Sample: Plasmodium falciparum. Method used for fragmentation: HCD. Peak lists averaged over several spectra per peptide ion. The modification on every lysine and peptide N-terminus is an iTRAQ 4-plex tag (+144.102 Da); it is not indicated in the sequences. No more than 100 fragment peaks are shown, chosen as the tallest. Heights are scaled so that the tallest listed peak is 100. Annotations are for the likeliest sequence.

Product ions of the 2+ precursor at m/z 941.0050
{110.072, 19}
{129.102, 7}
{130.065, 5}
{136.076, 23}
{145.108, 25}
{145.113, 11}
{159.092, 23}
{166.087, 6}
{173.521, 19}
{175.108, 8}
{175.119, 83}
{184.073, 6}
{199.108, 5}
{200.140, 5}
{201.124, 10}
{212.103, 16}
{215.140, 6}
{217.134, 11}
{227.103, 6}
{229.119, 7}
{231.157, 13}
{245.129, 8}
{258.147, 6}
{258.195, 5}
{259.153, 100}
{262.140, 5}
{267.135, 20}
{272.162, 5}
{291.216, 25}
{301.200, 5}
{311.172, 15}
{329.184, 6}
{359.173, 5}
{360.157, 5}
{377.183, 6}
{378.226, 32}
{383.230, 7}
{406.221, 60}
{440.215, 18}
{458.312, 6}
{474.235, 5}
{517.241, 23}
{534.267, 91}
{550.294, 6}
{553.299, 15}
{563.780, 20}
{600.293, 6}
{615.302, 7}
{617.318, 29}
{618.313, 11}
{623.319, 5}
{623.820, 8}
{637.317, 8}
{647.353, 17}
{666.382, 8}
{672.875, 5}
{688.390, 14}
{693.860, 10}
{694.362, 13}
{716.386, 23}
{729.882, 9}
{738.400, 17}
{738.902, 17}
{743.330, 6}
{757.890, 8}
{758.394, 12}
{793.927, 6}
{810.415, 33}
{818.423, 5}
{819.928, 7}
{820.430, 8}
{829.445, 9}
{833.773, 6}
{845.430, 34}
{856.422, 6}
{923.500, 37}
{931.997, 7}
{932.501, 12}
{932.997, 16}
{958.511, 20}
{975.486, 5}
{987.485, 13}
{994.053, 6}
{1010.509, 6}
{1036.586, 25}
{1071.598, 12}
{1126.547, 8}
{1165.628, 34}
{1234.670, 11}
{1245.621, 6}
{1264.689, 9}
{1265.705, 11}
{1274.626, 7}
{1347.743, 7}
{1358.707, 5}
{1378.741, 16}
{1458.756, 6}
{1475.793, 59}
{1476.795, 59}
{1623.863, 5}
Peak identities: 175.119: y1+, 534.267: y4+, 647.353: y5+, 810.415: y6+, 923.500: y7+, 1036.586: y8+, 1165.628: y9+, 1264.689: y10+, 1378.741: y11+, 1475.793: y12+, 738.400: y12++, 259.153: b1+, 406.221: b2+, 617.318: b4+, 716.386: b5+, 845.430: b6+, 958.511: b7+, 1071.598: b8+, 1234.670: b9+, 1347.743: b10+, 517.241: y4-NH3+, 1458.756: y12-NH3+, 729.882: y12-NH3++, 600.293: b4-NH3+, 231.157: a1+, 378.226: a2+, 688.390: a5+, 931.997: precursor-H2O++, 932.501: precursor-NH3++, 201.124: internal-VE-CO, 212.103: internal-PN, 217.134: internal-FP-CO, 229.119: internal-VE, 245.129: internal-FP, 311.172: internal-PNV, 359.173: internal-FPN, 360.157: internal-PFD, 440.215: internal-PNVE, 553.299: internal-PNVEI, 666.382: internal-PNVEII, 136.076: imm(Y), 145.108: tag ion, 618.313: b4+ 13C, 738.902: y12++ 13C, 932.997: precursor-NH3++ 13C, 1265.705: y10+ 13C, 1476.795: y12+ 13C
Peptide: NFPNVEIIYIPFDR
Certainty: 0.99
PTMs: only the fixed ones
Monoisotopic mass: 1879.9954 Da
Order taken from the database: P11-D13